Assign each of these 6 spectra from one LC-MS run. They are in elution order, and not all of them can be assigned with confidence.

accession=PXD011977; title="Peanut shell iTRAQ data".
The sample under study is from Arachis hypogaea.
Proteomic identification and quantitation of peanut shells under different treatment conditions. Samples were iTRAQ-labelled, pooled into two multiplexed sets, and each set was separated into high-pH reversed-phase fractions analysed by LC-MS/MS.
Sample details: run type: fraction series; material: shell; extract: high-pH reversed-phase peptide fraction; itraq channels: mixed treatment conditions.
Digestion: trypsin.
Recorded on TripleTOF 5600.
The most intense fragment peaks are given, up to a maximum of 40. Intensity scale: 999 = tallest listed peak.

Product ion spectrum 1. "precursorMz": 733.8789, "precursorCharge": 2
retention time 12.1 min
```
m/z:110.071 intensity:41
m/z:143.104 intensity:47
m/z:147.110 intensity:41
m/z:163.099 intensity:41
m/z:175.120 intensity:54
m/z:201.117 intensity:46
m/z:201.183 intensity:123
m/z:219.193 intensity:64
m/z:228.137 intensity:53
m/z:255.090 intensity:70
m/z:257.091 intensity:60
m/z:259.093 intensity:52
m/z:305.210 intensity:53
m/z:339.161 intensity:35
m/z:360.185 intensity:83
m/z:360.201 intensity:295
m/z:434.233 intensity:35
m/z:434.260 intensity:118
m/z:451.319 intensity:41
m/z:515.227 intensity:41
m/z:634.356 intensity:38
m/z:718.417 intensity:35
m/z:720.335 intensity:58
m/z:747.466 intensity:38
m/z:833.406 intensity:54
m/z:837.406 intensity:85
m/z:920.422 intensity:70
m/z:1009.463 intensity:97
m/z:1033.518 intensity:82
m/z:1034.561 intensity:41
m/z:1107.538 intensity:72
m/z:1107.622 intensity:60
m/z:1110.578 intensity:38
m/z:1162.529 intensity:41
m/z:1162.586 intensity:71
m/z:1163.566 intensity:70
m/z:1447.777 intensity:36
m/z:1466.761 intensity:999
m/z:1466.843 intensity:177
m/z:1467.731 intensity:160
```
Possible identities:
* (+304.21)-ELSLSTGN(+0.98)AGGR | likely
Assigned peaks:
```
m/z:110.071 intensity:41 annotation:none
m/z:143.104 intensity:47 annotation:none
m/z:147.110 intensity:41 annotation:none
m/z:163.099 intensity:41 annotation:none
m/z:175.120 intensity:54 annotation:y1+
m/z:201.117 intensity:46 annotation:none
m/z:201.183 intensity:123 annotation:none
m/z:219.193 intensity:64 annotation:none
m/z:228.137 intensity:53 annotation:none
m/z:255.090 intensity:70 annotation:none
m/z:257.091 intensity:60 annotation:none
m/z:259.093 intensity:52 annotation:none
m/z:305.210 intensity:53 annotation:none
m/z:339.161 intensity:35 annotation:none
m/z:360.185 intensity:83 annotation:none
m/z:360.201 intensity:295 annotation:y4+
m/z:434.233 intensity:35 annotation:none
m/z:434.260 intensity:118 annotation:b1+
m/z:451.319 intensity:41 annotation:none
m/z:515.227 intensity:41 annotation:y6-NH3+
m/z:634.356 intensity:38 annotation:none
m/z:718.417 intensity:35 annotation:none
m/z:720.335 intensity:58 annotation:y8+
m/z:747.466 intensity:38 annotation:b4+
m/z:833.406 intensity:54 annotation:y9+
m/z:837.406 intensity:85 annotation:none
m/z:920.422 intensity:70 annotation:none
m/z:1009.463 intensity:97 annotation:none
m/z:1033.518 intensity:82 annotation:y11+
m/z:1034.561 intensity:41 annotation:none
m/z:1107.538 intensity:72 annotation:none
m/z:1107.622 intensity:60 annotation:none
m/z:1110.578 intensity:38 annotation:none
m/z:1162.529 intensity:41 annotation:none
m/z:1162.586 intensity:71 annotation:none
m/z:1163.566 intensity:70 annotation:none
m/z:1447.777 intensity:36 annotation:none
m/z:1466.761 intensity:999 annotation:none
m/z:1466.843 intensity:177 annotation:none
m/z:1467.731 intensity:160 annotation:none
```

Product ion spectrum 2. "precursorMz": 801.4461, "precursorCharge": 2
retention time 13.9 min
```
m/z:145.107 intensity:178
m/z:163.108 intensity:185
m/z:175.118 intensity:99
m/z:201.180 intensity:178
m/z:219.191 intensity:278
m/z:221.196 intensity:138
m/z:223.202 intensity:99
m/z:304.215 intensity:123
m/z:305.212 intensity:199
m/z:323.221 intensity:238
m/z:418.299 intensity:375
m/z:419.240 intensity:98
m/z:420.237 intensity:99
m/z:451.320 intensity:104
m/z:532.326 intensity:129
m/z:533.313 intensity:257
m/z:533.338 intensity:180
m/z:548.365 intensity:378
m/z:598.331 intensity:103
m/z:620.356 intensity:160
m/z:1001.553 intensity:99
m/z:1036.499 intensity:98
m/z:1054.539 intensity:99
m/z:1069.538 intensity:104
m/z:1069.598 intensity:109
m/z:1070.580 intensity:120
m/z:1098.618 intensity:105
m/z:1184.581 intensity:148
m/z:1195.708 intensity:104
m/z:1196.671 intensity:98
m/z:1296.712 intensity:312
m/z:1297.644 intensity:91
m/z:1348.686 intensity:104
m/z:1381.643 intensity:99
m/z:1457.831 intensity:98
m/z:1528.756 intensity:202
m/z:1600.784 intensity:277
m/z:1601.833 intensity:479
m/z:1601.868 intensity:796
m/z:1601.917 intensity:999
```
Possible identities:
* (+304.21)-IN(+0.98)SFDTAPK(+304.21) | probable
Intensity explained: 30%
Assigned peaks:
```
m/z:145.107 intensity:178 annotation:none
m/z:163.108 intensity:185 annotation:none
m/z:175.118 intensity:99 annotation:none
m/z:201.180 intensity:178 annotation:none
m/z:219.191 intensity:278 annotation:none
m/z:221.196 intensity:138 annotation:none
m/z:223.202 intensity:99 annotation:none
m/z:304.215 intensity:123 annotation:none
m/z:305.212 intensity:199 annotation:whole tag
m/z:323.221 intensity:238 annotation:none
m/z:418.299 intensity:375 annotation:b1+
m/z:419.240 intensity:98 annotation:none
m/z:420.237 intensity:99 annotation:none
m/z:451.320 intensity:104 annotation:y1+
m/z:532.326 intensity:129 annotation:none
m/z:533.313 intensity:257 annotation:none
m/z:533.338 intensity:180 annotation:none
m/z:548.365 intensity:378 annotation:y2+
m/z:598.331 intensity:103 annotation:none
m/z:620.356 intensity:160 annotation:b3+
m/z:1001.553 intensity:99 annotation:none
m/z:1036.499 intensity:98 annotation:none
m/z:1054.539 intensity:99 annotation:b7+
m/z:1069.538 intensity:104 annotation:none
m/z:1069.598 intensity:109 annotation:y7+
m/z:1070.580 intensity:120 annotation:none
m/z:1098.618 intensity:105 annotation:none
m/z:1184.581 intensity:148 annotation:none
m/z:1195.708 intensity:104 annotation:none
m/z:1196.671 intensity:98 annotation:none
m/z:1296.712 intensity:312 annotation:none
m/z:1297.644 intensity:91 annotation:none
m/z:1348.686 intensity:104 annotation:none
m/z:1381.643 intensity:99 annotation:none
m/z:1457.831 intensity:98 annotation:none
m/z:1528.756 intensity:202 annotation:none
m/z:1600.784 intensity:277 annotation:none
m/z:1601.833 intensity:479 annotation:none
m/z:1601.868 intensity:796 annotation:none
m/z:1601.917 intensity:999 annotation:p+
```

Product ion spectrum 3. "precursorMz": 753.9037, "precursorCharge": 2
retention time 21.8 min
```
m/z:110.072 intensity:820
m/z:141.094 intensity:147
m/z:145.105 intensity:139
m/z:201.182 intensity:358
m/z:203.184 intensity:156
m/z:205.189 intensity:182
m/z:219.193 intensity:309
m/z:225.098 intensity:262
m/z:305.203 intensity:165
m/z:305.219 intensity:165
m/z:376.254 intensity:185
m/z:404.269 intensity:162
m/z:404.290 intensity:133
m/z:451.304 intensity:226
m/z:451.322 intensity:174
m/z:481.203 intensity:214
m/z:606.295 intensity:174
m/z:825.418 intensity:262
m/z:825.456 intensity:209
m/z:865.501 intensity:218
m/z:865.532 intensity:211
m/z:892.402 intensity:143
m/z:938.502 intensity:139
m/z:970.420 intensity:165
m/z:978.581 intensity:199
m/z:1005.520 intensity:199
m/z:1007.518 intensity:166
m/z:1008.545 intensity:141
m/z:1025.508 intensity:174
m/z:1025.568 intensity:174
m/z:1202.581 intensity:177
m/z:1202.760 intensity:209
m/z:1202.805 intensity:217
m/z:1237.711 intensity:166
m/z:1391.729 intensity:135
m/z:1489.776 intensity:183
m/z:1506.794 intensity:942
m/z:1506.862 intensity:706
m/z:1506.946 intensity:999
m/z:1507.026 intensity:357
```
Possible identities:
* (+304.21)-ATGAFILTASHN | unlikely
Assigned peaks:
```
m/z:110.072 intensity:820 annotation:Imm-H
m/z:141.094 intensity:147 annotation:none
m/z:145.105 intensity:139 annotation:none
m/z:201.182 intensity:358 annotation:none
m/z:203.184 intensity:156 annotation:none
m/z:205.189 intensity:182 annotation:none
m/z:219.193 intensity:309 annotation:none
m/z:225.098 intensity:262 annotation:none
m/z:305.203 intensity:165 annotation:none
m/z:305.219 intensity:165 annotation:none
m/z:376.254 intensity:185 annotation:b1+
m/z:404.269 intensity:162 annotation:none
m/z:404.290 intensity:133 annotation:none
m/z:451.304 intensity:226 annotation:none
m/z:451.322 intensity:174 annotation:none
m/z:481.203 intensity:214 annotation:none
m/z:606.295 intensity:174 annotation:none
m/z:825.418 intensity:262 annotation:none
m/z:825.456 intensity:209 annotation:none
m/z:865.501 intensity:218 annotation:b6+
m/z:865.532 intensity:211 annotation:none
m/z:892.402 intensity:143 annotation:none
m/z:938.502 intensity:139 annotation:none
m/z:970.420 intensity:165 annotation:none
m/z:978.581 intensity:199 annotation:b7+
m/z:1005.520 intensity:199 annotation:none
m/z:1007.518 intensity:166 annotation:none
m/z:1008.545 intensity:141 annotation:none
m/z:1025.508 intensity:174 annotation:none
m/z:1025.568 intensity:174 annotation:none
m/z:1202.581 intensity:177 annotation:none
m/z:1202.760 intensity:209 annotation:none
m/z:1202.805 intensity:217 annotation:none
m/z:1237.711 intensity:166 annotation:b10+
m/z:1391.729 intensity:135 annotation:none
m/z:1489.776 intensity:183 annotation:none
m/z:1506.794 intensity:942 annotation:none
m/z:1506.862 intensity:706 annotation:none
m/z:1506.946 intensity:999 annotation:none
m/z:1507.026 intensity:357 annotation:none
```

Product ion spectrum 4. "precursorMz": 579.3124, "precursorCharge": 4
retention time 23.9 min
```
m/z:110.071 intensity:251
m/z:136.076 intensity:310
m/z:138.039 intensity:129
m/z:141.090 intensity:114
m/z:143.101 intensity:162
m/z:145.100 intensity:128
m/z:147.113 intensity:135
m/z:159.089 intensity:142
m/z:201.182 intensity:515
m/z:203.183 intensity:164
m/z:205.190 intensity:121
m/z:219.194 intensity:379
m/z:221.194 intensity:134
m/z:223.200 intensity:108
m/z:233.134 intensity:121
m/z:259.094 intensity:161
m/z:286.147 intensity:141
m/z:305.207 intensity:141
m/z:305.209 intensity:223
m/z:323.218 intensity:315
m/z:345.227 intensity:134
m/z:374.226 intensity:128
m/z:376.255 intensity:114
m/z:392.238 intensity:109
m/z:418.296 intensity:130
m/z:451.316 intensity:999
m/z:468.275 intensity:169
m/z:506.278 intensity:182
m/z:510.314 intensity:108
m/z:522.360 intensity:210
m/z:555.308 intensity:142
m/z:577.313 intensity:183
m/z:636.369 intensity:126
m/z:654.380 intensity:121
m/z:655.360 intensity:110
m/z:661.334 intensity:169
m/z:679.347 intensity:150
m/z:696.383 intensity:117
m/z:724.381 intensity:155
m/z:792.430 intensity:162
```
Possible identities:
* (+304.21)-SEASIVADVPVNENMK(+304.21) selected as M+3 | unlikely
* (+304.21)-SEASIVADVPVN(+0.98)ENMK(+304.21) selected as M+2 | unlikely
* (+304.21)-SEASIVADVPVNEN(+0.98)MK(+304.21) selected as M+2 | unlikely
A deamidated peptide is hard to tell from a heavier isotope of the unmodified one.
Assigned peaks (best match):
```
m/z:110.071 intensity:251 annotation:none
m/z:136.076 intensity:310 annotation:none
m/z:138.039 intensity:129 annotation:none
m/z:141.090 intensity:114 annotation:none
m/z:143.101 intensity:162 annotation:none
m/z:145.100 intensity:128 annotation:none
m/z:147.113 intensity:135 annotation:none
m/z:159.089 intensity:142 annotation:none
m/z:201.182 intensity:515 annotation:none
m/z:203.183 intensity:164 annotation:none
m/z:205.190 intensity:121 annotation:none
m/z:219.194 intensity:379 annotation:none
m/z:221.194 intensity:134 annotation:none
m/z:223.200 intensity:108 annotation:none
m/z:233.134 intensity:121 annotation:none
m/z:259.094 intensity:161 annotation:none
m/z:286.147 intensity:141 annotation:none
m/z:305.207 intensity:141 annotation:none
m/z:305.209 intensity:223 annotation:none
m/z:323.218 intensity:315 annotation:none
m/z:345.227 intensity:134 annotation:none
m/z:374.226 intensity:128 annotation:none
m/z:376.255 intensity:114 annotation:none
m/z:392.238 intensity:109 annotation:b1+
m/z:418.296 intensity:130 annotation:none
m/z:451.316 intensity:999 annotation:y1+
m/z:468.275 intensity:169 annotation:none
m/z:506.278 intensity:182 annotation:none
m/z:510.314 intensity:108 annotation:none
m/z:522.360 intensity:210 annotation:none
m/z:555.308 intensity:142 annotation:none
m/z:577.313 intensity:183 annotation:none
m/z:636.369 intensity:126 annotation:none
m/z:654.380 intensity:121 annotation:none
m/z:655.360 intensity:110 annotation:none
m/z:661.334 intensity:169 annotation:b4-H2O+
m/z:679.347 intensity:150 annotation:b4+
m/z:696.383 intensity:117 annotation:none
m/z:724.381 intensity:155 annotation:none
m/z:792.430 intensity:162 annotation:b5+
```

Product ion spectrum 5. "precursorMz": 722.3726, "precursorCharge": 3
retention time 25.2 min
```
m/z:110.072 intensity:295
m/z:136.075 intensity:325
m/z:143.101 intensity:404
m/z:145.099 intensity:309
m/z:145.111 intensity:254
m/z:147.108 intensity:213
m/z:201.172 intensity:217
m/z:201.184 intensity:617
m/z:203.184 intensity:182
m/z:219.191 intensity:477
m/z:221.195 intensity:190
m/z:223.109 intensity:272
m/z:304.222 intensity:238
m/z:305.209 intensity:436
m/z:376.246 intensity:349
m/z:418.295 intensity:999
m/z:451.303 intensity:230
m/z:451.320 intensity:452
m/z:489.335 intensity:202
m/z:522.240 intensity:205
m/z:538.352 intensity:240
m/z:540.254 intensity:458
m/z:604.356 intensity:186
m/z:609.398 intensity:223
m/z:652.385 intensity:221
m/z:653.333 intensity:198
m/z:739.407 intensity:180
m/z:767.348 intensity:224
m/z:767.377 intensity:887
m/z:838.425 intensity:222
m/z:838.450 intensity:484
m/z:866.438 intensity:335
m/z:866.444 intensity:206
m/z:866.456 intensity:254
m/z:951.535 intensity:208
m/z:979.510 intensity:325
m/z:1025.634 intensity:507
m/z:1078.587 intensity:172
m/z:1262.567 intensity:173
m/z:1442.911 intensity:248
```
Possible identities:
* (+304.21)-ALN(+0.98)DGEGDNAFFGTK(+304.21) | unlikely
Assigned peaks:
```
m/z:110.072 intensity:295 annotation:none
m/z:136.075 intensity:325 annotation:none
m/z:143.101 intensity:404 annotation:none
m/z:145.099 intensity:309 annotation:none
m/z:145.111 intensity:254 annotation:none
m/z:147.108 intensity:213 annotation:none
m/z:201.172 intensity:217 annotation:none
m/z:201.184 intensity:617 annotation:none
m/z:203.184 intensity:182 annotation:none
m/z:219.191 intensity:477 annotation:none
m/z:221.195 intensity:190 annotation:none
m/z:223.109 intensity:272 annotation:none
m/z:304.222 intensity:238 annotation:none
m/z:305.209 intensity:436 annotation:none
m/z:376.246 intensity:349 annotation:b1+
m/z:418.295 intensity:999 annotation:none
m/z:451.303 intensity:230 annotation:none
m/z:451.320 intensity:452 annotation:y1+
m/z:489.335 intensity:202 annotation:b2+
m/z:522.240 intensity:205 annotation:none
m/z:538.352 intensity:240 annotation:none
m/z:540.254 intensity:458 annotation:none
m/z:604.356 intensity:186 annotation:b3+
m/z:609.398 intensity:223 annotation:y3+
m/z:652.385 intensity:221 annotation:none
m/z:653.333 intensity:198 annotation:none
m/z:739.407 intensity:180 annotation:none
m/z:767.348 intensity:224 annotation:none
m/z:767.377 intensity:887 annotation:none
m/z:838.425 intensity:222 annotation:none
m/z:838.450 intensity:484 annotation:none
m/z:866.438 intensity:335 annotation:none
m/z:866.444 intensity:206 annotation:none
m/z:866.456 intensity:254 annotation:none
m/z:951.535 intensity:208 annotation:none
m/z:979.510 intensity:325 annotation:none
m/z:1025.634 intensity:507 annotation:none
m/z:1078.587 intensity:172 annotation:none
m/z:1262.567 intensity:173 annotation:b10+
m/z:1442.911 intensity:248 annotation:none
```

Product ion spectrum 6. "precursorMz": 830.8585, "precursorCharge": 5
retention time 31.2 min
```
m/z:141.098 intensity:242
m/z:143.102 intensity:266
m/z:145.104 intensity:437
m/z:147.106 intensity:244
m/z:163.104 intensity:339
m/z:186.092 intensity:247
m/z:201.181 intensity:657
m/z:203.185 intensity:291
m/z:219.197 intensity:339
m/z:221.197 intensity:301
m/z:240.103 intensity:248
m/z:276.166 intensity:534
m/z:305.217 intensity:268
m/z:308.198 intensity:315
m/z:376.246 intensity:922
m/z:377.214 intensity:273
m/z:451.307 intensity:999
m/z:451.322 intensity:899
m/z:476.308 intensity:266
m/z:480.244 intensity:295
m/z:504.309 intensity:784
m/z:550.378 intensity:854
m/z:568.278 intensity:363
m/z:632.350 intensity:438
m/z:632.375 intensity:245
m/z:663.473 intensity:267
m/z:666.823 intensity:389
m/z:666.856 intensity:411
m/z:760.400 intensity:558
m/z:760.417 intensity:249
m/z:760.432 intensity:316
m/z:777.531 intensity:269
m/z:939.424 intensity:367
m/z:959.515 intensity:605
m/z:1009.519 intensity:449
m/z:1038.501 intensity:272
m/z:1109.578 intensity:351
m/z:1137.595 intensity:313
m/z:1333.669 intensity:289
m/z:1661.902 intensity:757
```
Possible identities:
* (+304.21)-AQQQAQTSN(+0.98)ALVVQDQRPANGAPPLSVGQLNLVK(+304.21) | unlikely
* (+304.21)-AQQQAQTSNALVVQDQRPAN(+0.98)GAPPLSVGQLNLVK(+304.21) | unlikely
* (+304.21)-AQQQAQTSNALVVQDQRPANGAPPLSVGQLNLVK(+304.21) selected as M+1 | unlikely
* (+304.21)-AQQQAQTSNALVVQDQRPANGAPPLSVGQLN(+0.98)LVK(+304.21) | unlikely
Assigned peaks (best match):
```
m/z:141.098 intensity:242 annotation:none
m/z:143.102 intensity:266 annotation:none
m/z:145.104 intensity:437 annotation:none
m/z:147.106 intensity:244 annotation:none
m/z:163.104 intensity:339 annotation:none
m/z:186.092 intensity:247 annotation:none
m/z:201.181 intensity:657 annotation:none
m/z:203.185 intensity:291 annotation:none
m/z:219.197 intensity:339 annotation:none
m/z:221.197 intensity:301 annotation:none
m/z:240.103 intensity:248 annotation:none
m/z:276.166 intensity:534 annotation:none
m/z:305.217 intensity:268 annotation:none
m/z:308.198 intensity:315 annotation:PPL internal
m/z:376.246 intensity:922 annotation:b1+
m/z:377.214 intensity:273 annotation:none
m/z:451.307 intensity:999 annotation:none
m/z:451.322 intensity:899 annotation:y1+
m/z:476.308 intensity:266 annotation:a2+
m/z:480.244 intensity:295 annotation:none
m/z:504.309 intensity:784 annotation:b2+
m/z:550.378 intensity:854 annotation:y2+
m/z:568.278 intensity:363 annotation:none
m/z:632.350 intensity:438 annotation:none
m/z:632.375 intensity:245 annotation:b3+
m/z:663.473 intensity:267 annotation:y3+
m/z:666.823 intensity:389 annotation:none
m/z:666.856 intensity:411 annotation:none
m/z:760.400 intensity:558 annotation:none
m/z:760.417 intensity:249 annotation:none
m/z:760.432 intensity:316 annotation:b4+
m/z:777.531 intensity:269 annotation:none
m/z:939.424 intensity:367 annotation:none
m/z:959.515 intensity:605 annotation:b6+
m/z:1009.519 intensity:449 annotation:none
m/z:1038.501 intensity:272 annotation:none
m/z:1109.578 intensity:351 annotation:none
m/z:1137.595 intensity:313 annotation:none
m/z:1333.669 intensity:289 annotation:b10+
m/z:1661.902 intensity:757 annotation:none
```